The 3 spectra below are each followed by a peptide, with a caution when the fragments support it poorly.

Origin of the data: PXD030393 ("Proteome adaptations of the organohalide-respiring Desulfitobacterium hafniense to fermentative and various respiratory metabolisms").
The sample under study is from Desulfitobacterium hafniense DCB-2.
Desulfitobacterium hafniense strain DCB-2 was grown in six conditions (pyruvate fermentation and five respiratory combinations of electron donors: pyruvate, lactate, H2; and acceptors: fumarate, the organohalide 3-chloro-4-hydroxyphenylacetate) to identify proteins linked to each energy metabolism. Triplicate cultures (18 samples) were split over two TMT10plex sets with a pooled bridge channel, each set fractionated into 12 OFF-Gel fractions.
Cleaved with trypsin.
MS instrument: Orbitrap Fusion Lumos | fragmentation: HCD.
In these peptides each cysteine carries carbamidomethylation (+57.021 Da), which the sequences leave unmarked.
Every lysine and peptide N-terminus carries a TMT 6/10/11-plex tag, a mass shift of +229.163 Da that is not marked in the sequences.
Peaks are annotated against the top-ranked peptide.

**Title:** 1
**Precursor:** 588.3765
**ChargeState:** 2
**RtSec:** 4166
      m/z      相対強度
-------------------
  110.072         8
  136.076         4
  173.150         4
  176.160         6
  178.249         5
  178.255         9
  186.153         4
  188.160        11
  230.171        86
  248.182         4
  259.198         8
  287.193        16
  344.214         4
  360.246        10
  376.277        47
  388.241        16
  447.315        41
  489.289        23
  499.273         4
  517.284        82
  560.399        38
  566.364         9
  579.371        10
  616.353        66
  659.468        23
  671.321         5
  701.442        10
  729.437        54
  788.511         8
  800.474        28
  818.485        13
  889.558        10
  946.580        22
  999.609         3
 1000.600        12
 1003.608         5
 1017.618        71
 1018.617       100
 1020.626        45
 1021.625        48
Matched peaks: 376.277 = y1 +K; 447.315 = y2 +A; 560.399 = y3 +L; 659.468 = y4 +V; 788.511 = y5 +E; 889.558 = y6 +T; 287.193 = b1 +G; 388.241 = b2 +T; 517.284 = b3 +E; 616.353 = b4 +V; 729.437 = b5 +L; 800.474 = b6 +A; 499.273 = b3-H2O; 259.198 = a1; 360.246 = a2; 489.289 = a3; 701.442 = a5; 579.371 = parent-H2O^2; 230.171 = whole tag
Sequences that fit: {"GTEVLAK": "99%"}
Chemical formula: C47[13C]8H96N10[15N]2O15; Matched intensity: 60%; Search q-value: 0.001; Source protein: Oxidoreductase FAD/NAD(P)-binding domain protein (Dhaf_4015, B8FT09)

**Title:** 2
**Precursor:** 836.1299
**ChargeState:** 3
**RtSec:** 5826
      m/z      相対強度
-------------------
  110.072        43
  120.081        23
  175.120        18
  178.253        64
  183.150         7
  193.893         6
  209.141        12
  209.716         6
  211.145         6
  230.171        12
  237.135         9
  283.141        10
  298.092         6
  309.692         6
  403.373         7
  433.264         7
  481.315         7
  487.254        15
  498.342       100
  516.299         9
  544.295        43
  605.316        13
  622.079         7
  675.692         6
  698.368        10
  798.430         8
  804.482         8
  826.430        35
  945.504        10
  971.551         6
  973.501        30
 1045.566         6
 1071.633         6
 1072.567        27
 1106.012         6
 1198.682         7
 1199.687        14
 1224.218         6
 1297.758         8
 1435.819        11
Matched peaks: 175.120 = y1 +R; 498.342 = y4 +PLL; 971.551 = y9; 1198.682 = y11 +QV; 1297.758 = y12 +V; 544.295 = b3 +EGQ; 698.368 = b5 +PG; 826.430 = b6 +Q; 973.501 = b7 +F; 1072.567 = b8 +V; 605.316 = b9^2 +H; 481.315 = y4-NH3; 516.299 = a3; 798.430 = a6; 945.504 = a7; 183.150 = internal PL-CO; 209.141 = internal VH-CO; 211.145 = internal PL; 237.135 = internal VH; 283.141 = internal GQP; 110.072 = imm H; 120.081 = imm F; 230.171 = whole tag
Sequences that fit: {"EGQPGQFVHVQVSTGIDPLLR": "60%", "EGQPGQFVHVQVSTGLDPLLR": "40%"}
These differ only by I and L, which have the same mass.

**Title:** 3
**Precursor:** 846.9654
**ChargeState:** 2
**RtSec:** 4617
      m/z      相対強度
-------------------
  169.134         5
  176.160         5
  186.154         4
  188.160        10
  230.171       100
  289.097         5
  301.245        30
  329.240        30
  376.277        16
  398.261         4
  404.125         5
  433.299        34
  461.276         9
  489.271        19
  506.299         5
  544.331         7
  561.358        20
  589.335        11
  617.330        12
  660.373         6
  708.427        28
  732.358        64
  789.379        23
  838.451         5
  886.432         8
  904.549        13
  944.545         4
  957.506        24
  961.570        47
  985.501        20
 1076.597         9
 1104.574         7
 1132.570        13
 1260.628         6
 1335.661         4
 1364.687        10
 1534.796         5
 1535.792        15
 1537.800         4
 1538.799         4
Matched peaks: 376.277 = y1 +K; 433.299 = y2 +G; 561.358 = y3 +Q; 708.427 = y4 +F; 904.549 = y6 +PV; 961.570 = y7 +G; 1076.597 = y8 +D; 1364.687 = y10 +CQ; 329.240 = b1 +V; 489.271 = b2 +C; 617.330 = b3 +Q; 732.358 = b4 +D; 789.379 = b5 +G; 886.432 = b6 +P; 985.501 = b7 +V; 1132.570 = b8 +F; 1260.628 = b9 +Q; 544.331 = y3-NH3; 944.545 = y7-NH3; 301.245 = a1; 461.276 = a2; 589.335 = a3; 957.506 = a7; 1104.574 = a8; 838.451 = parent-NH3^2; 289.097 = internal CQ; 404.125 = internal CQD; 230.171 = whole tag
Sequences that fit: {"VCQDGPVFQGK": "99%"}
Chemical formula: C69[13C]8H123N17[15N]2O21S; Matched intensity: 89%; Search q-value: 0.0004; Source protein: Oxidoreductase FAD/NAD(P)-binding domain protein (Dhaf_4015, B8FT09)